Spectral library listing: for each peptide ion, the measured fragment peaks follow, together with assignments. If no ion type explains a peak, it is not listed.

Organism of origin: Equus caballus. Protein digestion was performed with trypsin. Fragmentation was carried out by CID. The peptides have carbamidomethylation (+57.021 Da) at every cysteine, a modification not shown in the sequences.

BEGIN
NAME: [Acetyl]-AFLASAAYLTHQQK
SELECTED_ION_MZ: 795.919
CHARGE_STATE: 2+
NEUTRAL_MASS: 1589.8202
m/z,Abund,Annotation
60.045,137,immonium S
86.096,283,immonium L/I
120.081,271,immonium F
147.114,229,y1
261.123,933,b2
275.173,239,y2
332.199,307,internal FLA
346.208,231,a3
374.204,1000,b3
445.241,198,b4
532.273,256,b5
540.282,235,y4
600.792,253,y11-NH3++
603.318,97,b6
641.336,352,y5
787.409,341,prec-NH3++
900.450,96,y7-NH3
988.533,126,y8
1146.589,148,y10
1217.632,118,y11
1218.642,143,y11 13C
END
Estimated probability: 99%

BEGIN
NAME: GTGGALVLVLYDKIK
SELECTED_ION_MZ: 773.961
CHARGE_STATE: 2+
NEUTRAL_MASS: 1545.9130
m/z,Abund,Annotation
86.096,1000,immonium L/I
131.084,136,a2
273.120,107,b4
312.229,115,internal VLV
388.284,171,y3
439.229,705,b6-H2O
457.244,94,b6
503.315,139,y4
538.292,393,b7-H2O
556.306,281,b7
637.912,242,y11++
638.409,326,y11++ 13C
651.381,105,b8-H2O
745.449,128,y14++
768.448,95,b9
779.457,187,y6
878.536,344,y7
991.613,411,y8
1090.691,160,y9
END
Estimated probability: 99%

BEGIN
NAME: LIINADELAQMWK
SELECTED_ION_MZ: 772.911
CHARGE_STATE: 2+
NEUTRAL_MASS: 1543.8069
m/z,Abund,Annotation
86.097,909,immonium L/I
130.086,45,y1-NH3
147.113,265,y1
199.180,632,a2
227.175,1000,b2
228.133,198,internal IN
299.170,68,internal INA
333.194,123,y2
340.258,77,b3
412.255,53,internal IINA
414.195,46,internal INAD
454.302,80,b4
464.233,56,y3
525.335,77,b5
592.290,44,y4
640.363,33,b6
651.306,84,y11-NH3++
659.827,197,y11++
663.321,141,y5
776.411,79,y6
865.475,29,b8-NH3
882.497,28,b8
953.531,30,b9
1020.481,169,y8
1081.592,38,b10
1091.517,126,y9
1188.537,37,y10-NH3
1205.564,233,y10
1212.632,35,b11
1318.643,181,y11
END
Estimated probability: 99%